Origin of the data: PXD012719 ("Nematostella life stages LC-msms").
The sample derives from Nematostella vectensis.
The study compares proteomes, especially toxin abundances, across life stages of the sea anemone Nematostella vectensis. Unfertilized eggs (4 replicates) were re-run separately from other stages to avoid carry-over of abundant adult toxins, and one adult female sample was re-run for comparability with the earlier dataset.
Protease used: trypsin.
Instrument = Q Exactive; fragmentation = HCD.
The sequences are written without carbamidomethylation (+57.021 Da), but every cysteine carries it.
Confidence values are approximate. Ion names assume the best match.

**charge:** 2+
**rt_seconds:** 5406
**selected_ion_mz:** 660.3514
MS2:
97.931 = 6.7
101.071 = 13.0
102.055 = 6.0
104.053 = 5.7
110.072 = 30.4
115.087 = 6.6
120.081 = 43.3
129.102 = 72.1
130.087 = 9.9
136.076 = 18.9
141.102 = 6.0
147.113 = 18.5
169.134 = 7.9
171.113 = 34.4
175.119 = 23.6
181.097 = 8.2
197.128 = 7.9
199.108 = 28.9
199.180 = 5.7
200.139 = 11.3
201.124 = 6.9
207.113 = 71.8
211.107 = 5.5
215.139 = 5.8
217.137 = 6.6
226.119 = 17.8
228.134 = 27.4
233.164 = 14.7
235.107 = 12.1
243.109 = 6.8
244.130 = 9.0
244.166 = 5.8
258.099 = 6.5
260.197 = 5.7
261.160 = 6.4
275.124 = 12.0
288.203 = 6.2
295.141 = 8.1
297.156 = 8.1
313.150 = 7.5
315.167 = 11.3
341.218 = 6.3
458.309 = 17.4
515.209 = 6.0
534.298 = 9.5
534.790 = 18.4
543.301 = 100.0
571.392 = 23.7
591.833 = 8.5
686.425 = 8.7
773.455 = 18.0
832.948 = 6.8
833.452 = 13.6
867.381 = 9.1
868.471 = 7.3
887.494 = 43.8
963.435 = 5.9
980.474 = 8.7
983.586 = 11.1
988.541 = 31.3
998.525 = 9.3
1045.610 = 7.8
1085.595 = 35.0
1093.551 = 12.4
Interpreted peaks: y1 175.12, y2 288.20, y4 458.31, y5 571.39, y6 686.43, y7 773.46, y8 887.49, y9 988.54, y10 1085.60, y10^2 543.30, b2 235.11, y10-H2O^2 534.30, y10-NH3^2 534.79, a2 207.11, int IG 171.11, int PT-H2O 181.10, int PT 199.11, int PTN-H2O 295.14, int PTN 313.15, int PTNSD 515.21, immonium F 120.08
ID: SFPTNSDIGLLR
Posterior probability: 0.99
Calculated mass: 1318.6881 Da
Error: +0.1 ppm
Matched intensity: 53%
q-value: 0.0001